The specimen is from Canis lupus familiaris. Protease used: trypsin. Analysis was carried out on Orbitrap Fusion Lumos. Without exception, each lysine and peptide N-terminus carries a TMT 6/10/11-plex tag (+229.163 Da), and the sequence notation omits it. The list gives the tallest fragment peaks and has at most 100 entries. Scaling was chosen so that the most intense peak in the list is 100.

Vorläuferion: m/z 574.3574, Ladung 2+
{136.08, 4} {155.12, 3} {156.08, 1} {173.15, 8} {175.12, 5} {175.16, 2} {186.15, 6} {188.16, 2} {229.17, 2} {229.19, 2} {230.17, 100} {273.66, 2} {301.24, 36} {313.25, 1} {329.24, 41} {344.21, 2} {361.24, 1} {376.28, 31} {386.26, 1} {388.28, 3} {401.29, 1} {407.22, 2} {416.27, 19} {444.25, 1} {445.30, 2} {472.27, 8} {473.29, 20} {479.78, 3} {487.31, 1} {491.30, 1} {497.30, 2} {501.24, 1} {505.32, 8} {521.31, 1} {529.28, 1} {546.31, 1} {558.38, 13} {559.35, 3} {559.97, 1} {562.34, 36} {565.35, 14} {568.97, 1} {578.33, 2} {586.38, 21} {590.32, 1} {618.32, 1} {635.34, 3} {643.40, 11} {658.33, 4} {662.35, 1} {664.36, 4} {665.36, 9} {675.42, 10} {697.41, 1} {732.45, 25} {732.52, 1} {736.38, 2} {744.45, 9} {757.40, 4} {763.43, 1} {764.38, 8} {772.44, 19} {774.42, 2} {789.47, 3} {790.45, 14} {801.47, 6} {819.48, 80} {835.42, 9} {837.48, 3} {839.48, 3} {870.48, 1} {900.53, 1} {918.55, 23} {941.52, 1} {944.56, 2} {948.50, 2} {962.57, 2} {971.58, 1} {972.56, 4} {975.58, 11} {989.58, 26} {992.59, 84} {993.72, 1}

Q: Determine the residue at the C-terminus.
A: K = lysine.

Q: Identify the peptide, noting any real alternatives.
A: VSGLGEK (prob. 99%)

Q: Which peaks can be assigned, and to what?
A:
intact tag: 230.17
a1: 301.24
b1: 329.24
y1: 376.28
a2: 388.28
b2: 416.27
a3: 445.30
b3: 473.29
y2-H2O: 487.31
y2: 505.32
a4: 558.38
y3: 562.34
precursor-H2O++: 565.35
b4: 586.38
b5: 643.40
y4: 675.42
y5: 732.45
a6: 744.45
b6: 772.44
y6-H2O: 801.47
y6: 819.48

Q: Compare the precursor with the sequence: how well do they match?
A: The calculated m/z equals 574.3580; accordingly, the error equals -1.0 ppm.